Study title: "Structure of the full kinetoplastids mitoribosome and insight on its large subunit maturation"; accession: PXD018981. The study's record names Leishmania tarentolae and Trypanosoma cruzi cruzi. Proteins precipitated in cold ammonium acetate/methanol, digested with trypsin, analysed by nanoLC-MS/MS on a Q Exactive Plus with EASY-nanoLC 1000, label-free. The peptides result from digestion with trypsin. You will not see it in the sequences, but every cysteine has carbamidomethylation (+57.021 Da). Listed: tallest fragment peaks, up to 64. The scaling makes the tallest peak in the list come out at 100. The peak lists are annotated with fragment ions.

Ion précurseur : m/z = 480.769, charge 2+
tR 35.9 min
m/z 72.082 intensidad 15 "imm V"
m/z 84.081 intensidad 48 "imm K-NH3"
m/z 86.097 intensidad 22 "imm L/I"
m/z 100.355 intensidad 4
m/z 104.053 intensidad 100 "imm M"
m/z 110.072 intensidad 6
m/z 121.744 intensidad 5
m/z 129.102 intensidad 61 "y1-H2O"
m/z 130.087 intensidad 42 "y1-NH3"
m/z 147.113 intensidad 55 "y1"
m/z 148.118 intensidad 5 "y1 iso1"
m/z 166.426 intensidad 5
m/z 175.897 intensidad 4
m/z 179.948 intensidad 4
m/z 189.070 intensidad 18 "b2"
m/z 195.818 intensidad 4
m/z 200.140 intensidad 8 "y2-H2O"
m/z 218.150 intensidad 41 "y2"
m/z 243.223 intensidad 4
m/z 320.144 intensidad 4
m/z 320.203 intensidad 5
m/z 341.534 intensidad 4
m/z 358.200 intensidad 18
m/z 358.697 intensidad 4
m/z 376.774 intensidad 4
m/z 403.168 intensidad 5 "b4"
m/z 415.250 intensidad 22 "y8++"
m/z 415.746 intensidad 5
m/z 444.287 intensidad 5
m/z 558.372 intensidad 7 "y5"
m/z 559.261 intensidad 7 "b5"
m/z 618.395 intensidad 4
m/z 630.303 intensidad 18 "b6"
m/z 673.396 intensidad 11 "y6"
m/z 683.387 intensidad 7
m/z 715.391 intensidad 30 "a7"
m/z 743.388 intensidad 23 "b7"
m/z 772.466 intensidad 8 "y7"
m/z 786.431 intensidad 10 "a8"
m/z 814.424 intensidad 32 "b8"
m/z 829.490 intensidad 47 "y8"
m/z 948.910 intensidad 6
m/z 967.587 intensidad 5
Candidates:
1. MGVDRAIAK	0.99
Modifications: none
Molecular formula: C40H73N13O12S
Share of listed intensity explained: 86%
Backbone bonds with an ion: 8 of 8